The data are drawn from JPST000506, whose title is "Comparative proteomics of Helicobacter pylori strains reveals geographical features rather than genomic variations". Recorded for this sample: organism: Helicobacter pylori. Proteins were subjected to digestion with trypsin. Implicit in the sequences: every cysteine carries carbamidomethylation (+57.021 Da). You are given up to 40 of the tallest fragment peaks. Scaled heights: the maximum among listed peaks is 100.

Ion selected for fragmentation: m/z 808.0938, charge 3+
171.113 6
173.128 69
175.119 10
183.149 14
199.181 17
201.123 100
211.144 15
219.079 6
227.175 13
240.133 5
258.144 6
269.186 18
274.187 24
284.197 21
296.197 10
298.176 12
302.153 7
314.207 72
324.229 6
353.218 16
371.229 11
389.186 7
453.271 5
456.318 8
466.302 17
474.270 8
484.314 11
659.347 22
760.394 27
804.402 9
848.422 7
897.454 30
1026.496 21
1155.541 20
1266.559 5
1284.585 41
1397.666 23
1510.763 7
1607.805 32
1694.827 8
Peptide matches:
* SLLLGLMSPIIEEEHTGQAEVR 50%
* SILLGLMSPIIEEEHTGQAEVR 50%
Annotation (first sequence):
171.113 6 int LG
173.128 69 a2
175.119 10 y1
183.149 14 int PI-CO
199.181 17 int LL-CO
201.123 100 b2
211.144 15 int PI
219.079 6 int MS
227.175 13 int LL
240.133 5 ?
258.144 6 ?
269.186 18 ?
274.187 24 y2
284.197 21 int LLG
296.197 10 b3-H2O
298.176 12 int SPI
302.153 7 int GLM
314.207 72 b3
324.229 6 int PII
353.218 16 ?
371.229 11 ?
389.186 7 int GLMS
453.271 5 int PIIE
456.318 8 a5
466.302 17 b5-H2O
474.270 8 y4
484.314 11 b5
659.347 22 y6
760.394 27 y7
804.402 9 y14++
848.422 7 ?
897.454 30 y8
1026.496 21 y9
1155.541 20 y10
1266.559 5 ?
1284.585 41 y11
1397.666 23 y12
1510.763 7 y13
1607.805 32 y14
1694.827 8 y15